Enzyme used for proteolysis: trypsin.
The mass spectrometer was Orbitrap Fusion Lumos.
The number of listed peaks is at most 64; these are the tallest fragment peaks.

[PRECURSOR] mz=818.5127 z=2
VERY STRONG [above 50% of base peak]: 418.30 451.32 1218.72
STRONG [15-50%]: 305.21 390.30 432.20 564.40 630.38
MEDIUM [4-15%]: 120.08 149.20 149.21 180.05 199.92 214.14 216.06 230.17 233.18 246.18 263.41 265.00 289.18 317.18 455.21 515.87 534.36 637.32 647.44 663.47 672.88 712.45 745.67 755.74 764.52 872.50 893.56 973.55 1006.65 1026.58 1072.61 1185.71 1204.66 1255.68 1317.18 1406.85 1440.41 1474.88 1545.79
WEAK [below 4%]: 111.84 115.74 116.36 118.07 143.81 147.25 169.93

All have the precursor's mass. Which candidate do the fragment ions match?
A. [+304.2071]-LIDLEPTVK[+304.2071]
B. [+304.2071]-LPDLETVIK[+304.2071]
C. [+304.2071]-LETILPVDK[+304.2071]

B fits best. Matched ions (b and y): 4 for A, 13 for B and 4 for C.

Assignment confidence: 99%
Ion assignments:
ion	m/z
intact tag	305.21
a1	390.30
b1	418.30
y1	451.32
internal PDLE	455.21
y2	564.40
b3	630.38
y3	663.47
y4	764.52
b5	872.50
y5	893.56
b6	973.55
y6	1006.65
b7	1072.61
b8	1185.71
y8	1218.72